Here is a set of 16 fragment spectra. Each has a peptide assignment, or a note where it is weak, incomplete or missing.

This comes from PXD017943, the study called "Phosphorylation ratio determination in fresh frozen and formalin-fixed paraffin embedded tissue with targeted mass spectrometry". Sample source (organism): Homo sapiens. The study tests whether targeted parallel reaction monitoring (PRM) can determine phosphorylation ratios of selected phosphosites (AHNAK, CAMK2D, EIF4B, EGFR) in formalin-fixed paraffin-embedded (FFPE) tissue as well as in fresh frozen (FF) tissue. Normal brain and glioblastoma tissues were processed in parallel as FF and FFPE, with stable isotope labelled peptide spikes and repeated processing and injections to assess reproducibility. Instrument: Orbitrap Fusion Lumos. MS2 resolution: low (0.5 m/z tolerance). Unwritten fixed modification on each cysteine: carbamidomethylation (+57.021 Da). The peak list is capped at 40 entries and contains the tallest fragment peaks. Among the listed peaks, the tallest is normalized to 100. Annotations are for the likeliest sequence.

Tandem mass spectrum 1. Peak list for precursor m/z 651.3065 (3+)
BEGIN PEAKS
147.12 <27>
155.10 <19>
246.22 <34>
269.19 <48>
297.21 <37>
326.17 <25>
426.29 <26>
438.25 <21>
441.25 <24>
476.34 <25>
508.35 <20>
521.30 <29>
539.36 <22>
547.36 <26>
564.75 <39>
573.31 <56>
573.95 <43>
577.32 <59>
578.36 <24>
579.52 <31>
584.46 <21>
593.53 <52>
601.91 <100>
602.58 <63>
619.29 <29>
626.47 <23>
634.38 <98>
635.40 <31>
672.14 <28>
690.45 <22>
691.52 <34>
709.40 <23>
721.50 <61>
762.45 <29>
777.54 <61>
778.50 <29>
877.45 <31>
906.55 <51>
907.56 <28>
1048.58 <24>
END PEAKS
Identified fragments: y1 at 147.12 | y2 at 246.22 | b3 at 326.17 | b5-98 at 438.25 | y4 at 476.34 | b6-98 at 539.36 | y5 at 547.36 | y11^2 at 573.31 | y12^2 at 601.91 | b6-18 at 619.29 | y6 at 634.38 | y6+i at 635.40 | y7 at 762.45 | y8 at 877.45 | y10 at 1048.58
Candidate: TGS[Phospho]PLTIGPGNDQSATEVK
Estimated confidence: medium
Also possible: T[Phospho]GSPLTIGPGNDQSATEVK [very low]

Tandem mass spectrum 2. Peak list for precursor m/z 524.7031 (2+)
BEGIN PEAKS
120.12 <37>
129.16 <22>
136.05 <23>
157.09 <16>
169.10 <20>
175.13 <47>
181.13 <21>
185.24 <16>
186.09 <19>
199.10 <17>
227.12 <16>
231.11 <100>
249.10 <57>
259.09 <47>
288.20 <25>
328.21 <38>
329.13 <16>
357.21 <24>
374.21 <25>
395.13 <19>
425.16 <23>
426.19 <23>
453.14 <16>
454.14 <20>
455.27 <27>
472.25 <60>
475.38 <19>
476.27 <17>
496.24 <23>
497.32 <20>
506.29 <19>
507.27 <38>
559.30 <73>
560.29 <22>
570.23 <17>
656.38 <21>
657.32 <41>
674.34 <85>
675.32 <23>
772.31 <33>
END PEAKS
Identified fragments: imm F at 120.12 | y1-18 at 157.09 | y1 at 175.13 | a2 at 249.10 | b2-18 at 259.09 | y2 at 288.20 | y3-98 at 357.21 | b3-18 at 374.21 | y3 at 455.27 | y4-98 at 472.25 | y5-98 at 559.30 | y5-98+i at 560.29 | y4 at 570.23 | y5 at 657.32 | y6-98 at 674.34 | y6-98+i at 675.32 | y6 at 772.31
Candidate: EFDSDS[Phospho]LR
Estimated confidence: high

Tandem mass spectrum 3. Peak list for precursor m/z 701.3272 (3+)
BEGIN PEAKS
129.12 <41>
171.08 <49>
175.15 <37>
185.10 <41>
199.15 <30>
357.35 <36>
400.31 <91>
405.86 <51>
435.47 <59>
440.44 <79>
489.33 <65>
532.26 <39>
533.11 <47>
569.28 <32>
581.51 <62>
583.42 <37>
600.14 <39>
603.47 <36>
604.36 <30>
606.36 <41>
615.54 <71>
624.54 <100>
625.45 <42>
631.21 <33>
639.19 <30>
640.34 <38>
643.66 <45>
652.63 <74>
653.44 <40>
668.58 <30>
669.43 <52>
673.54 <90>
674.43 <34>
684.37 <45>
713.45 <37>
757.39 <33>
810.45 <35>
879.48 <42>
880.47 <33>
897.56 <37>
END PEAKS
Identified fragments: none made
Candidate: no confident match

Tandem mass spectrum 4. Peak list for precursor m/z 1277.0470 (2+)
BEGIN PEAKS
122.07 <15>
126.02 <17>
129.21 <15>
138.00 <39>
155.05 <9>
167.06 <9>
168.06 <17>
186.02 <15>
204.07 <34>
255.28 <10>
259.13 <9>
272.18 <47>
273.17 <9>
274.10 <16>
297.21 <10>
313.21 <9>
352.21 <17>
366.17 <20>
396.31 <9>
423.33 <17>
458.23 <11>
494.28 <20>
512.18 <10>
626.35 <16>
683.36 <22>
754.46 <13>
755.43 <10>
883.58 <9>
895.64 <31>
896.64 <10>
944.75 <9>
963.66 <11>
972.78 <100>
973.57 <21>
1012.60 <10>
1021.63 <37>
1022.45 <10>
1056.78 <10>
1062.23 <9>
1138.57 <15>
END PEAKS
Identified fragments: none made
Candidate: unassigned

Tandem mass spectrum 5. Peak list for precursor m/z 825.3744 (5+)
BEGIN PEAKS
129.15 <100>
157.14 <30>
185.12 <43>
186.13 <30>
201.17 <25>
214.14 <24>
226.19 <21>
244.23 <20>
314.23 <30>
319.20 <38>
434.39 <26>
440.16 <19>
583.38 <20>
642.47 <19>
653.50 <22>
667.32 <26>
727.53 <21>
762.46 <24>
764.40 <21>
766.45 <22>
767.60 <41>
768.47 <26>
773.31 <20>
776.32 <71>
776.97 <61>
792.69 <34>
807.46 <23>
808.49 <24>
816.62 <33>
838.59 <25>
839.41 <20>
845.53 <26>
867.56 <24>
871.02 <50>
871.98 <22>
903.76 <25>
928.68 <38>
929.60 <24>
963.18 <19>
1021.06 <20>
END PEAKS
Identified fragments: none made
Candidate: unidentified

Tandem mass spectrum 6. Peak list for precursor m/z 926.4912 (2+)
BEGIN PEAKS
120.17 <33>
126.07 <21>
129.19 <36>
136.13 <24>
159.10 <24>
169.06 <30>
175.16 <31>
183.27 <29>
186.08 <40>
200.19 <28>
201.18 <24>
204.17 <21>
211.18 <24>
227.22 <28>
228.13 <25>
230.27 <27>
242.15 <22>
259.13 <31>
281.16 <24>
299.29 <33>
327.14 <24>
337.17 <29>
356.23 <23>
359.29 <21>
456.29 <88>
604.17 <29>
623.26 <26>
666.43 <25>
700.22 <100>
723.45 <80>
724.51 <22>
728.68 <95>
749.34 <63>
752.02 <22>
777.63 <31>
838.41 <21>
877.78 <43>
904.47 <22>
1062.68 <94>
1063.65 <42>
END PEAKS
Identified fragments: b2-17 at 169.06 | y1 at 175.16 | b2 at 186.08 | b3-18 at 281.16 | b3 at 299.29 | b4 at 356.23 | y3 at 359.29 | y4 at 456.29 | b7 at 623.26 | y6 at 666.43 | y13^2 or y14-98^2 at 700.22 | y7 at 723.45 | y7+i at 724.51 | y15-98^2 at 728.68 | y14^2 at 749.34 | y15^2 at 777.63 | parent-98^2 at 877.78 | y10 at 1062.68 | y10+i at 1063.65
Candidate: NALGPGLS[Phospho]PELGPLPALR
Estimated confidence: high

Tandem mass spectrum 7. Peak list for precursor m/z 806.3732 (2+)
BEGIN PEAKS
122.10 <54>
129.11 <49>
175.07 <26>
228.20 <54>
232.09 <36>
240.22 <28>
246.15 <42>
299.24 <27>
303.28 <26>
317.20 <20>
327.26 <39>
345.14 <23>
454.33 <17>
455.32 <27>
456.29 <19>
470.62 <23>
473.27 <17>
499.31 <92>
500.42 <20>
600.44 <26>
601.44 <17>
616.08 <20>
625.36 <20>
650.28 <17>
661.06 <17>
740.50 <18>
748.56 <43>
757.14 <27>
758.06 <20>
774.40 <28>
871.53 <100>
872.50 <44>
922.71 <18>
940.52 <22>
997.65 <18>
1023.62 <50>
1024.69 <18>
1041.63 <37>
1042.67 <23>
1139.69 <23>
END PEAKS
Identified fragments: y1 at 175.07 | b3-18 at 228.20 | y2 at 232.09 | b3 at 246.15 | y3 at 303.28 | a4 at 317.20 | b4-18 at 327.26 | b4 at 345.14 | b5-18 at 455.32 | b5 at 473.27 | y5 at 499.31 | y5+i at 500.42 | y6 at 600.44 | y12-18^2 at 625.36 | b8-98 at 740.50 | y8 at 774.40 | y9 at 871.53 | y9+i at 872.50 | y10-98 at 940.52 | y11-98 at 1041.63 | y11-98+i at 1042.67 | y11 at 1139.69
Candidate: TGSVQTS[Phospho]PSSTPVAGR
Estimated confidence: high

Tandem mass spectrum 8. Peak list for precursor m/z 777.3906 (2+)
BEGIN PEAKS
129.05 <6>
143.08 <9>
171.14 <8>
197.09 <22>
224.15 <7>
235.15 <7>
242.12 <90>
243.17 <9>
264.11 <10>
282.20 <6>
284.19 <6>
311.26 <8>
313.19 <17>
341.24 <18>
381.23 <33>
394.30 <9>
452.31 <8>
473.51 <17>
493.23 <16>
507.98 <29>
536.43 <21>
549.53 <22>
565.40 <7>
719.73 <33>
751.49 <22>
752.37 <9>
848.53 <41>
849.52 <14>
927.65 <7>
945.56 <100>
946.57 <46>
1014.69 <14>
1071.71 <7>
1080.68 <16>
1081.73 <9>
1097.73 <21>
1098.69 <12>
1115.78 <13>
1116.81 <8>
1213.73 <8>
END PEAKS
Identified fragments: y1-18 at 129.05 | b2 at 143.08 | b3-18 at 224.15 | b3 at 242.12 | y2 at 284.19 | a4 at 313.19 | b4 at 341.24 | y3 at 381.23 | y4 at 452.31 | y9^2 at 473.51 | y10-98^2 at 507.98 | y7 at 751.49 | y7+i at 752.37 | y8 at 848.53 | y8+i at 849.52 | y9-18 at 927.65 | y9 at 945.56 | y9+i at 946.57 | y10-98 at 1014.69 | y11 at 1213.73
Candidate: AAVVTS[Phospho]PPPTTAPHK
Estimated confidence: high

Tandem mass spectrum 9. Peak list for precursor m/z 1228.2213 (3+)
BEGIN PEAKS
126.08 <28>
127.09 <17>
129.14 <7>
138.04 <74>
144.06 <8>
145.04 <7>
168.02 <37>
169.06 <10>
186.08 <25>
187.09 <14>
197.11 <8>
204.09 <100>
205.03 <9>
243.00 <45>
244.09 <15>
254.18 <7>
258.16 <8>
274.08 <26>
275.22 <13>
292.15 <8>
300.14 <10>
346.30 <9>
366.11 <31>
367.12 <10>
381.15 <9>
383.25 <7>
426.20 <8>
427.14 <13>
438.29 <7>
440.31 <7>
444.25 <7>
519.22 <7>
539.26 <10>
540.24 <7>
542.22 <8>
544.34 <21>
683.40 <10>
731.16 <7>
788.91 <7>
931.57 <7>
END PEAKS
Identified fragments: none made
Candidate: unidentified

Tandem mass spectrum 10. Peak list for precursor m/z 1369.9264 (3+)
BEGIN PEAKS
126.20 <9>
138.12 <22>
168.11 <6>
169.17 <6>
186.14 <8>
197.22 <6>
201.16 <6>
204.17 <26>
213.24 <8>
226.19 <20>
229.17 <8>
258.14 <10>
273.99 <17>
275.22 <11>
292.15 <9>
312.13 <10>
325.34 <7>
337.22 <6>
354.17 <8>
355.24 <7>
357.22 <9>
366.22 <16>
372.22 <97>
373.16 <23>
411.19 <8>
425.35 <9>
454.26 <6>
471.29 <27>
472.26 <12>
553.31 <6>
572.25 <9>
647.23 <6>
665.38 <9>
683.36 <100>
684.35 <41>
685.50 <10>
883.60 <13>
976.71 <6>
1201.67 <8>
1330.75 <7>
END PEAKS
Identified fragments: none made
Candidate: not identified

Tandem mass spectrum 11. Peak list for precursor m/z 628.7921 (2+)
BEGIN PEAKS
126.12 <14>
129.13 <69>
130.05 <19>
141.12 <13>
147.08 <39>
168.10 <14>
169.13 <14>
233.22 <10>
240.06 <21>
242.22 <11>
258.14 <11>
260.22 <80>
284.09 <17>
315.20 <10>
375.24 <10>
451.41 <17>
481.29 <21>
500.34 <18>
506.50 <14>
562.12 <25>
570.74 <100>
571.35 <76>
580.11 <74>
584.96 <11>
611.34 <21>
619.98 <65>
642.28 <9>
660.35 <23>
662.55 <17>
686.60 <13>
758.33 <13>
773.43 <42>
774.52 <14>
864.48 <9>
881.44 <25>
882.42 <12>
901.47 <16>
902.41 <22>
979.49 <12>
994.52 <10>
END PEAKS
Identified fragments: y1-18 at 129.13 | y1 at 147.08 | b2-18 at 240.06 | y2-18 at 242.22 | b2 at 258.14 | y2 at 260.22 | y3 at 375.24 | y8-98^2 at 451.41 | b4-18 at 481.29 | y8^2 at 500.34 | parent-98^2 at 580.11 | parent-18^2 at 619.98 | y6-98 at 660.35 | y6 at 758.33 | y7-98 at 773.43 | y7-98+i at 774.52 | b7-18 at 864.48 | y8-98 at 901.47 | b8-18 at 979.49
Candidate: EQKLS[Phospho]TDDLK
Estimated confidence: fairly high
Also possible: EQKLST[Phospho]DDLK [very low]

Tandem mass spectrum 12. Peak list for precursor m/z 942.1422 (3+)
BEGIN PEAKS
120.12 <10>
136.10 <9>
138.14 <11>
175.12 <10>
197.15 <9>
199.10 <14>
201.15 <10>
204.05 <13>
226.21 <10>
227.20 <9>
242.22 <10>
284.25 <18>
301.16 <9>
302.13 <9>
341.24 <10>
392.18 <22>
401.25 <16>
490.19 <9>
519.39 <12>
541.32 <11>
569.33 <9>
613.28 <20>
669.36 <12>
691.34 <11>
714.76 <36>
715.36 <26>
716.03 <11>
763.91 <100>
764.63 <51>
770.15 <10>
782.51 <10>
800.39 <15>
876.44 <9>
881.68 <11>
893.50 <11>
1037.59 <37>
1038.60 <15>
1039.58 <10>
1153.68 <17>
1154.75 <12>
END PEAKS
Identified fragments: none made
Candidate: not identified

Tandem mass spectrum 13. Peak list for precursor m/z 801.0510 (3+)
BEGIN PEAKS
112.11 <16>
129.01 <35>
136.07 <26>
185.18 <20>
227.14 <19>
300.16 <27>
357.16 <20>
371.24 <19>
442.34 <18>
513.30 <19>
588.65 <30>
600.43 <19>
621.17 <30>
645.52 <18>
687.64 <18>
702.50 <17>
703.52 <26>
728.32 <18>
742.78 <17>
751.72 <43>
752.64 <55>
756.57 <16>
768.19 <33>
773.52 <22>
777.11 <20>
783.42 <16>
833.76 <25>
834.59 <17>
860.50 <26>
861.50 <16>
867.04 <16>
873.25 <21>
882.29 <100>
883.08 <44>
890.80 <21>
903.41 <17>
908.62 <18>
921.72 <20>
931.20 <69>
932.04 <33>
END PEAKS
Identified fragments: none made
Candidate: unidentified

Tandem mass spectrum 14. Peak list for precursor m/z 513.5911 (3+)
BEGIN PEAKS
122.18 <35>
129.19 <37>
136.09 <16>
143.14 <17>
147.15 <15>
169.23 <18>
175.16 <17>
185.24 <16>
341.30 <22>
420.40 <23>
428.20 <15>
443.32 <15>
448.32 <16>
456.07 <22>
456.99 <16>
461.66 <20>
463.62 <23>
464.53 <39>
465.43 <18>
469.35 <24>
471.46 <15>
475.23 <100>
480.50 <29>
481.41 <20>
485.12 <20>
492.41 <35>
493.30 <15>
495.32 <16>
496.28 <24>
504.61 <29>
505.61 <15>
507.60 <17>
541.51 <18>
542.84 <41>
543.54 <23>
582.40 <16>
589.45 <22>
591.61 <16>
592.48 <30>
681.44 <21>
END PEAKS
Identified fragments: none made
Candidate: unassigned

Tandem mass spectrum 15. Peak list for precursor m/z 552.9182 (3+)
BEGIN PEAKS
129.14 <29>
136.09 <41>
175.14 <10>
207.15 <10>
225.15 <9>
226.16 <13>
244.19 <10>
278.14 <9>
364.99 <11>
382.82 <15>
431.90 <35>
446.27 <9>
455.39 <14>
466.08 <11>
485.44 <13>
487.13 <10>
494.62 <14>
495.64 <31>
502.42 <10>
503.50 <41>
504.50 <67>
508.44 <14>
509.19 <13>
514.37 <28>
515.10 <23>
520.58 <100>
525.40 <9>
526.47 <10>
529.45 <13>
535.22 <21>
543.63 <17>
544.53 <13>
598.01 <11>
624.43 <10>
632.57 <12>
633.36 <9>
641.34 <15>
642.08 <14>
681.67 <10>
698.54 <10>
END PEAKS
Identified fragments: imm Y at 136.09 | y1 at 175.14 | b2 at 278.14 | b3 or y6-18^2 at 364.99 | b6-18^2 at 382.82 | y10^3 at 431.90 | y4 at 503.50 | parent-98^3 at 520.58 | y10-98^2 at 598.01 | y5 at 632.57 | y12-98^2 at 698.54
Candidate: YNSHS[Phospho]LENESIKR
Estimated confidence: medium
Also possible: YNSHSLENES[Phospho]IKR [very low]; YNS[Phospho]HSLENESIKR [very low]

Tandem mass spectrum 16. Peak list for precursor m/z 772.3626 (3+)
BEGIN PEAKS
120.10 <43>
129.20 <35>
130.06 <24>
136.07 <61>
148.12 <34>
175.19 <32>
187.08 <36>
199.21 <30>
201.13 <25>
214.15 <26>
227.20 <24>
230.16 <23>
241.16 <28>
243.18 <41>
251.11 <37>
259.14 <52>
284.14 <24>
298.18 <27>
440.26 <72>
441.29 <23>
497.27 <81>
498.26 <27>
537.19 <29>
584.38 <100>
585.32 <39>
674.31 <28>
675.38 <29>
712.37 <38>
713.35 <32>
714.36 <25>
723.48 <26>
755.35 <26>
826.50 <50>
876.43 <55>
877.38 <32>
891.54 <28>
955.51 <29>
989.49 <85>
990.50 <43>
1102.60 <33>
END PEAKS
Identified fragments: imm F at 120.10 | a1 at 129.20 | imm Y at 136.07 | y1 at 175.19 | b3-98^2 at 187.08 | b3-18^2 at 227.20 | y4 at 440.26 | y4+i at 441.29 | y5 at 497.27 | y5+i at 498.26 | y6 at 584.38 | y6+i at 585.32 | y7 at 712.37 | y8 at 826.50 | b6 at 876.43 | b6+i at 877.38 | b7-98 at 891.54 | y9 at 955.51 | b7 at 989.49 | b7+i at 990.50 | b8 at 1102.60
Candidate: RFS[Phospho]IEYLLEEENQSGPPAR
Estimated confidence: high